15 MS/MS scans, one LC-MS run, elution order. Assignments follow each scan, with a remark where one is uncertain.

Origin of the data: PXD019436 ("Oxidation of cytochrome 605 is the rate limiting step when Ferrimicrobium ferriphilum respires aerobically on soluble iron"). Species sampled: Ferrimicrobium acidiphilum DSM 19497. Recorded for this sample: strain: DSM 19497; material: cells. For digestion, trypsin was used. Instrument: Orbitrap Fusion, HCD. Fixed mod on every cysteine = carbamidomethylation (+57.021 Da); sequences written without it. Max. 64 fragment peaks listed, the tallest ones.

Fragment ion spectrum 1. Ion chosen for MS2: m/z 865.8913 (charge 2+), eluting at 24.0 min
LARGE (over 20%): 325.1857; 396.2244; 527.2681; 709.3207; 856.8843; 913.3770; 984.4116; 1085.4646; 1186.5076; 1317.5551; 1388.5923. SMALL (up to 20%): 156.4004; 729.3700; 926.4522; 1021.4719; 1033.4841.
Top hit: LGTAAMTTAGM[Oxidation]STDQMK
Certainty: 0.85
Competing matches: LGTAAMTTAGMSTDQM[Oxidation]K (confidence 0.05)
Molecular formula: C68H119N19O27S3
Error: -0.3 ppm
Backbone bonds with an ion: 7 of 16
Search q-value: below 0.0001
Organism: Ferrimicrobium acidiphilum
Annotated peaks (first sequence): 1186.5076 y11; 1317.5551 y12; 1085.4646 y10; 913.3770 y8; 984.4116 y9; 1388.5923 y13; 527.2681 b6-H2O; 325.1857 b4-H2O; 856.8843 precursor-H2O^2; 709.3207 y6; 396.2244 b5-H2O; 1021.4719 y10-CH4SO; 729.3700 b8-H2O

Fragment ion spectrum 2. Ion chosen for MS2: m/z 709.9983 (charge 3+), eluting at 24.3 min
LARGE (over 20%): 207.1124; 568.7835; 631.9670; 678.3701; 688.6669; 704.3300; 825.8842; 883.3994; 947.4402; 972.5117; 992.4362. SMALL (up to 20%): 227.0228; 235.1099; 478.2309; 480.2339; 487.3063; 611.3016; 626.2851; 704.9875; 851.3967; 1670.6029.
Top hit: SFKDNEGVDLGADKM[Oxidation]AMQR
Certainty: 0.55
Competing matches: SFKDNEGVDLGADKMAM[Oxidation]QR (confidence 0.30)
Organism: Ferrimicrobium acidiphilum
Annotated peaks (first sequence): 883.3994 y16^2; 688.6669 precursor-CH4SO^3; 631.9670 y17^3; 947.4402 y17^2; 568.7835 y10^2; 825.8842 y15^2; 992.4362 b9; 207.1124 a2; 851.3967 y16-CH4SO^2; 478.2309 b4; 235.1099 b2

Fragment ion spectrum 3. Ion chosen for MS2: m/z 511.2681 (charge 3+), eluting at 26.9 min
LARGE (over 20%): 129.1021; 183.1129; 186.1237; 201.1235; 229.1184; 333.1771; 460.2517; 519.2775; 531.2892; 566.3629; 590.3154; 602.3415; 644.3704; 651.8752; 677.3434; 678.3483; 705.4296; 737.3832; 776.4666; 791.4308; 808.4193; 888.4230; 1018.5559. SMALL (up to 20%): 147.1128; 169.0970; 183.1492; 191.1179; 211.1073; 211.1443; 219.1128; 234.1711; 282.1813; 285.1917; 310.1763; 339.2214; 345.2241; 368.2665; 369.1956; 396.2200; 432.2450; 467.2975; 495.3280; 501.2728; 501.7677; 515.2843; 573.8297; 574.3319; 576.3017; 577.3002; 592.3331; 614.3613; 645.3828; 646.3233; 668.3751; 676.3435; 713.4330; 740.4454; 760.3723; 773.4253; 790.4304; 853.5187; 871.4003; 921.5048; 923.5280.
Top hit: KLESGMNQLADAVR
Certainty: 0.90
Molecular formula: C63H110N20O22S
Error: +0.0 ppm
Backbone bonds with an ion: 7 of 13
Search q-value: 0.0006
Organism: Ferrimicrobium acidiphilum
Annotated peaks: 531.2892 y5; 888.4230 b8; 460.2517 y4; 644.3704 y6; 646.3233 b6; 345.2241 y3; 760.3723 b7; 515.2843 b5; 871.4003 b8-NH3
Another precursor seems to contribute: EVVGKPIAFASVGEK (3+), giving 147.1128 y1; 229.1184 b2; 333.1771 y3; 432.2450 y4; 519.2775 y5; 590.3154 y6; 737.3832 y7; 808.4193 y8; 921.5048 y9; 1018.5559 y10

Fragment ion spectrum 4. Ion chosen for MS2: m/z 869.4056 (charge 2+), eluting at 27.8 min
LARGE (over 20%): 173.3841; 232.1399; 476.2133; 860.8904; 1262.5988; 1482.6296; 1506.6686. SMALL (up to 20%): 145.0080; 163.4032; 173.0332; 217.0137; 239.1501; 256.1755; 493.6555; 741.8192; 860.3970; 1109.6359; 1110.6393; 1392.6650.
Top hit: no reliable match

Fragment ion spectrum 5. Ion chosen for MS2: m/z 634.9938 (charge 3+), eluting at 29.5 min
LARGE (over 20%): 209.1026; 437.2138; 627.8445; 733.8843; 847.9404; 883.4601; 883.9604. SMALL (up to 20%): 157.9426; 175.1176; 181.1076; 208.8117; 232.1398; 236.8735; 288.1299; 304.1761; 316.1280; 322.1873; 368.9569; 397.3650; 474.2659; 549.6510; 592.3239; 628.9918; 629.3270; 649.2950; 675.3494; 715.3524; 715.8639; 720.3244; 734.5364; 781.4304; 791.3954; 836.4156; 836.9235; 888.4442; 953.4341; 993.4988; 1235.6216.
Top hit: HALDPDAPIIRDDLEGR
Certainty: 0.99
Molecular formula: C81H131N25O28
Error: +0.0 ppm
Backbone bonds with an ion: 9 of 16
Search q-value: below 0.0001
Organism: Ferrimicrobium acidiphilum
Annotated peaks: 733.8843 y13^2; 627.8445 y11^2; 847.9404 y15^2; 883.9604 y16^2 13C; 209.1026 b2; 883.4601 y16^2; 437.2138 b4; 791.3954 y14^2; 629.3270 precursor-NH3^3; 649.2950 b6; 181.1076 a2; 232.1398 y2; 628.9918 precursor-H2O^3; 304.1761 b3-H2O; 474.2659 y4; 322.1873 b3; 720.3244 b7; 836.4156 b15^2; 715.3524 b13^2; 592.3239 y10^2; 175.1176 y1

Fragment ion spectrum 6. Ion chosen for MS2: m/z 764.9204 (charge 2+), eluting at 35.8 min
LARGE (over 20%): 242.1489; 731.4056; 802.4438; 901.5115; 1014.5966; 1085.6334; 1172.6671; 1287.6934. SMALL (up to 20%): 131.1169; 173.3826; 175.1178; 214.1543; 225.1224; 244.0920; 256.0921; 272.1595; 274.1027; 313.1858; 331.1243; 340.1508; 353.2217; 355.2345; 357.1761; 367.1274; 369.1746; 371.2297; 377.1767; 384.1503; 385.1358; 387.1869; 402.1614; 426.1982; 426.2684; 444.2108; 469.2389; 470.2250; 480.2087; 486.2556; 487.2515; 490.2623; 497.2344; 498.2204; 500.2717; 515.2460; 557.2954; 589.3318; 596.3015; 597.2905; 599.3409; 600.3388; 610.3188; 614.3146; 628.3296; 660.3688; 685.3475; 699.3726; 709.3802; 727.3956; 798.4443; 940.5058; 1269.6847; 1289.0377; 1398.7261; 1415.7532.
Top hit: IQDSALVAAAVLSDR
Certainty: 0.99
Molecular formula: C65H113N19O23
Error: +0.4 ppm
Backbone bonds with an ion: 13 of 14
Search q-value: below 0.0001
Organism: Ferrimicrobium acidiphilum
Annotated peaks: 802.4438 y8; 1287.6934 y13; 901.5115 y9; 1014.5966 y10; 731.4056 y7; 1172.6671 y12; 1085.6334 y11; 242.1489 b2; 660.3688 y6; 515.2460 b5; 387.1869 internal DSAL; 357.1761 b3; 589.3318 y5; 490.2623 y4; 175.1178 y1; 225.1224 b2-NH3; 628.3296 b6; 244.0920 internal QD; 402.1614 internal QDSA; 498.2204 b5-NH3; 699.3726 y14-H2O^2; 497.2344 b5-H2O; 377.1767 y3; 487.2515 a5; 600.3388 a6; 610.3188 b6-H2O; 444.2108 b4; 274.1027 internal DSA; 1398.7261 y14-NH3; 727.3956 b7; 256.0921 internal DSA-H2O; 272.1595 internal SAL; 1269.6847 y13-H2O; 355.2345 internal ALVA; 1415.7532 y14; 331.1243 internal QDS; 798.4443 b8; 426.1982 b4-H2O; 940.5058 b10; 214.1543 a2; 340.1508 b3-NH3; 371.2297 internal SALV; 313.1858 internal VAAA

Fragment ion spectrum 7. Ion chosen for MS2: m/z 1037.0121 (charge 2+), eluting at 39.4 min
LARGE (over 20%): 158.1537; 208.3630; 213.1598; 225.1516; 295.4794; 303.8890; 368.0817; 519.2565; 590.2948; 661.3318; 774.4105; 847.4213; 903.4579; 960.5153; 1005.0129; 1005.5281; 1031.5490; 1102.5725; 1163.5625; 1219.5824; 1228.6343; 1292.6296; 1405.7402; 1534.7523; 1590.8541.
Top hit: [Gln->pyro-Glu]-QKDALEIEM[Oxidation]LELAASAADR
Certainty: 0.90
Molecular formula: C87H145N23O33S
Error: +0.0 ppm
Backbone bonds with an ion: 7 of 18
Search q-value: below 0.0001
Organism: Ferrimicrobium acidiphilum
Annotated peaks: 1228.6343 y12-CH4SO; 661.3318 y7; 1292.6296 y12; 1534.7523 y14; 590.2948 y6; 774.4105 y8; 519.2565 y5; 903.4579 y9

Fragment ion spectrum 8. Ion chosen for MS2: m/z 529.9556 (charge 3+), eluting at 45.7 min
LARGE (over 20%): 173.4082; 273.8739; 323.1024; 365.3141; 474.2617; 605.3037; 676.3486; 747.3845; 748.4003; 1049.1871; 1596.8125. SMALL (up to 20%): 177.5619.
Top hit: AGIASLTNIAAMELGR
Certainty: 0.90
Molecular formula: C67H118N20O22S
Error: -0.0 ppm
Backbone bonds with an ion: 4 of 15
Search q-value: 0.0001
Organism: Ferrimicrobium acidiphilum
Annotated peaks: 747.3845 y7; 676.3486 y6; 474.2617 y4; 605.3037 y5

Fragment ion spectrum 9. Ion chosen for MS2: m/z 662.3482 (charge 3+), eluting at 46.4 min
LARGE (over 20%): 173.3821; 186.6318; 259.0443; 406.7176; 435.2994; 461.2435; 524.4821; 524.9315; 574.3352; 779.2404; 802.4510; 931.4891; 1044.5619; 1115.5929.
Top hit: GATNAEAAAIALEDILTANR
Certainty: 0.90
Molecular formula: C83H141N25O31
Error: +0.1 ppm
Backbone bonds with an ion: 6 of 19
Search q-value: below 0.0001
Organism: Ferrimicrobium acidiphilum
Annotated peaks: 574.3352 y5; 802.4510 y7; 931.4891 y8; 1115.5929 y10; 461.2435 y4; 1044.5619 y9

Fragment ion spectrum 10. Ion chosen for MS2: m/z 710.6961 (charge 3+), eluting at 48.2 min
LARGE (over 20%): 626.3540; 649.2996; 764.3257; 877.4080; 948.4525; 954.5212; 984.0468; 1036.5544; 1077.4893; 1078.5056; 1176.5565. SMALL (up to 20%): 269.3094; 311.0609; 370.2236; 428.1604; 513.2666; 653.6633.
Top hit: QALAEIISQVEALDMDEVR
Certainty: 0.90
Molecular formula: C90H152N24O33S
Error: -0.5 ppm
Backbone bonds with an ion: 8 of 18
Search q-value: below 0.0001
Organism: Ferrimicrobium acidiphilum
Annotated peaks: 1077.4893 y9; 764.3257 y6; 877.4080 y7; 948.4525 y8; 626.3540 b6; 1176.5565 y10; 649.2996 y5; 954.5212 b9; 513.2666 b5

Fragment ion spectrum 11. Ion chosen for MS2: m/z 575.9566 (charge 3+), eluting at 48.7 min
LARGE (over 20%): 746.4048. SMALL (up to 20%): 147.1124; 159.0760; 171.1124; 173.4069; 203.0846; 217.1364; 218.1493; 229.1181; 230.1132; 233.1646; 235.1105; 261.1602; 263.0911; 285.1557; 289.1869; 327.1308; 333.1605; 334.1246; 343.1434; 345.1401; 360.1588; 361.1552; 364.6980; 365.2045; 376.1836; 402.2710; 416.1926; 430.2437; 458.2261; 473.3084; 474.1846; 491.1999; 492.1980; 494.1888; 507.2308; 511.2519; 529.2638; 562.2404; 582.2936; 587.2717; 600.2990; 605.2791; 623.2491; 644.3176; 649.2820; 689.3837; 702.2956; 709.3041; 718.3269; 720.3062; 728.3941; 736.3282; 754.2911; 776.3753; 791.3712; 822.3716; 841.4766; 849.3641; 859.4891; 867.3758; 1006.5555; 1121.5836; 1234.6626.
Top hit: SAAMMLDFLGDTAIAAK
Certainty: 0.99
Molecular formula: C75H124N18O24S2
Error: +0.1 ppm
Backbone bonds with an ion: 14 of 16
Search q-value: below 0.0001
Organism: Ferrimicrobium acidiphilum
Annotated peaks: 746.4048 y8; 720.3062 b7; 859.4891 y9; 689.3837 y7; 867.3758 b8; 289.1869 y3; 159.0760 b2; 230.1132 b3; 492.1980 b5; 402.2710 y4; 728.3941 y8-H2O; 1121.5836 y11; 361.1552 b4; 1006.5555 y10; 605.2791 b6; 473.3084 y5; 702.2956 b7-H2O; 849.3641 b8-H2O; 345.1401 internal GDTA; 474.1846 b5-H2O; 218.1493 y2; 360.1588 internal MLD; 587.2717 b6-H2O; 491.1999 internal MMLD; 343.1434 b4-H2O; 233.1646 internal FL-CO; 376.1836 internal LDF; 430.2437 y9^2; 261.1602 internal FL; 1234.6626 y12; 334.1246 internal AMM; 364.6980 y8-H2O^2; 507.2308 internal MLDF; 203.0846 internal AM; 147.1124 y1; 229.1181 internal LD; 333.1605 a4; 841.4766 y9-H2O; 171.1124 internal LG

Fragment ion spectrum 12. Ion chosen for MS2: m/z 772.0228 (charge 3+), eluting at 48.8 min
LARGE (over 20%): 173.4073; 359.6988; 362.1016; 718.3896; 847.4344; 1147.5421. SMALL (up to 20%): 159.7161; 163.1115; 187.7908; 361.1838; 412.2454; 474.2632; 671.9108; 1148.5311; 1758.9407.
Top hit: DDMLSYESLINDAEPFLGER
Certainty: 0.90
Molecular formula: C100H152N24O37S
Error: -0.2 ppm
Backbone bonds with an ion: 6 of 19
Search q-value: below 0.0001
Organism: Ferrimicrobium acidiphilum
Annotated peaks: 718.3896 y6; 847.4344 y7; 1147.5421 y10; 359.6988 y6^2; 362.1016 b3; 361.1838 y3; 474.2632 y4

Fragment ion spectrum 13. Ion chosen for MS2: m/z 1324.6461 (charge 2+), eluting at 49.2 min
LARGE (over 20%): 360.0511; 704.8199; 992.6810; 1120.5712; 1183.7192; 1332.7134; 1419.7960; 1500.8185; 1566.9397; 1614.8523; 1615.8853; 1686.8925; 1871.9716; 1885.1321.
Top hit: M[Oxidation]ADVASADSVANPAVLAEFEALVEGR
Certainty: 0.60
Annotated peaks: 1500.8185 y14; 1332.7134 y12; 1871.9716 y18; 1614.8523 y15; 1120.5712 y10

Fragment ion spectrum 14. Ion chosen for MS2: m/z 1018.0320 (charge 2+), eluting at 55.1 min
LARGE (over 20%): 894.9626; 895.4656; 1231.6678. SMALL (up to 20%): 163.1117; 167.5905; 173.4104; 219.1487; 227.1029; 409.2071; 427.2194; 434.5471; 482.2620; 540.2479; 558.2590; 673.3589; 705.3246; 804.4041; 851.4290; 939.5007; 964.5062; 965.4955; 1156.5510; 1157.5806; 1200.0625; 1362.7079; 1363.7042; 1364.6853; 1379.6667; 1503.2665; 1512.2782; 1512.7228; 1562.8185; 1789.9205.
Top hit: FVPESLMPAVLELESAFR
Certainty: 0.90
Molecular formula: C94H147N21O27S
Error: -0.1 ppm
Backbone bonds with an ion: 6 of 17
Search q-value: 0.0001
Organism: Ferrimicrobium acidiphilum
Annotated peaks: 1231.6678 y11; 895.4656 y16^2 13C; 894.9626 y16^2; 1363.7042 y12 13C; 1362.7079 y12; 558.2590 internal PESLM; 964.5062 y8; 427.2194 internal PESL; 804.4041 b7; 1562.8185 y14; 851.4290 y7; 219.1487 a2; 227.1029 internal PE; 673.3589 b6

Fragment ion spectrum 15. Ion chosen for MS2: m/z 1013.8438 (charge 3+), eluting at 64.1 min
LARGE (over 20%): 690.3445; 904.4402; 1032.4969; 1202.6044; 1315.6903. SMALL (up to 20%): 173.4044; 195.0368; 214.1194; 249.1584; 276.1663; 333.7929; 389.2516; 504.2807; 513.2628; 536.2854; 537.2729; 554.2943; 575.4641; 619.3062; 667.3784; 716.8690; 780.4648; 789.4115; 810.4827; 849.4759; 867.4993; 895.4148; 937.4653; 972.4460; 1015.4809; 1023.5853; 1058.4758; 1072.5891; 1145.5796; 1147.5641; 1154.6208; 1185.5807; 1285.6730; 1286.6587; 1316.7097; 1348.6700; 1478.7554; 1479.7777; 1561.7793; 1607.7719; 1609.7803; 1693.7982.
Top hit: VNPGSVILSGVMMFEYLGLQDVADDITR
Certainty: 0.99
Molecular formula: C134H215N33O43S2
Error: +0.1 ppm
Backbone bonds with an ion: 20 of 27
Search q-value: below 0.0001
Organism: Ferrimicrobium acidiphilum
Annotated peaks: 1202.6044 y11; 904.4402 y8; 1032.4969 y9; 690.3445 y6; 1315.6903 y12; 1145.5796 y10; 1154.6208 b12; 789.4115 y7; 667.3784 b7; 780.4648 b8; 554.2943 b6; 504.2807 y4; 1023.5853 b11; 619.3062 y5; 1561.7793 b15; 1285.6730 b13; 1478.7554 y13; 276.1663 y2; 389.2516 y3; 1015.4809 y9-NH3; 1185.5807 y11-NH3; 214.1194 b2; 536.2854 b6-H2O; 537.2729 b6-NH3; 867.4993 b9